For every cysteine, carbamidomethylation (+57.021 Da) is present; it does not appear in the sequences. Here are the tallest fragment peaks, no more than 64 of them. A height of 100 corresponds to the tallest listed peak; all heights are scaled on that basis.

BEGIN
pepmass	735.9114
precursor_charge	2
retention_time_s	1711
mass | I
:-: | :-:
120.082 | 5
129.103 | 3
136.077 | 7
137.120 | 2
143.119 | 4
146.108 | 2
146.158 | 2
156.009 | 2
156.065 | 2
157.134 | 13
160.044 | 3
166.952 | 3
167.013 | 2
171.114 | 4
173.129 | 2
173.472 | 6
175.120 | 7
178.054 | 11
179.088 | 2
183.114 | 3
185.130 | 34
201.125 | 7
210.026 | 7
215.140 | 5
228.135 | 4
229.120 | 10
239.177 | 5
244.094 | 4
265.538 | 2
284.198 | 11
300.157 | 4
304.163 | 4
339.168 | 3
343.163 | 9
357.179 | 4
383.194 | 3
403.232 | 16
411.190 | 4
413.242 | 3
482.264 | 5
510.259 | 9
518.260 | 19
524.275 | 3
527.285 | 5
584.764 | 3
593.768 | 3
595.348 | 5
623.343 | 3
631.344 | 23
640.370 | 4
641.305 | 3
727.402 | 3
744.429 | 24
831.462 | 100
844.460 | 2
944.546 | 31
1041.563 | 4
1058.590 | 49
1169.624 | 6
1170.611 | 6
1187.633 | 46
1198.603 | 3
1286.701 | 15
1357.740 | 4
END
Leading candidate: LAVENLSLIDVER, 99%
Elemental formula: C64H111N17O22
Precursor error: -0.5 ppm
Cleavages seen: 12 of 12
Species: Kuenenia stuttgartiensis
What each peak is: 143.119 -> int(AV-CO), 157.134 -> a2+, 171.114 -> int(AV), 173.129 -> int(LS-CO), 175.120 -> y1+, 183.114 -> int(LS-H2O), 185.130 -> b2+, 201.125 -> int(LS), 228.135 -> int(NL), 229.120 -> int(VE), 244.094 -> int(EN), 284.198 -> b3+, 300.157 -> int(AVE), 304.163 -> y2+, 339.168 -> int(ENL-H2O), 343.163 -> int(VEN), 357.179 -> int(ENL), 403.232 -> y3+, 413.242 -> b4+, 510.259 -> b5-NH3+, 518.260 -> y4+, 527.285 -> b5+, 623.343 -> b6-NH3+, 631.344 -> y5+, 640.370 -> b6+, 727.402 -> b7+, 744.429 -> y6+, 831.462 -> y7+, 944.546 -> y8+, 1041.563 -> y9-NH3+, 1058.590 -> y9+, 1169.624 -> y10-H2O+, 1170.611 -> y10-NH3+, 1187.633 -> y10+, 1286.701 -> y11+, 1357.740 -> y12+

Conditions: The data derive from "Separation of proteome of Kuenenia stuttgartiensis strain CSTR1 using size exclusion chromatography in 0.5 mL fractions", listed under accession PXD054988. The sample originates from Candidatus Kuenenia stuttgartensis. Sample conditions: run type: fraction series; strain: CSTR1; material: cell extract; extract: size exclusion fraction F3 (0.5 mL); fraction: F3. Proteolysis was carried out with trypsin. The mass spectrometer used was Orbitrap Fusion, with HCD as the fragmentation method.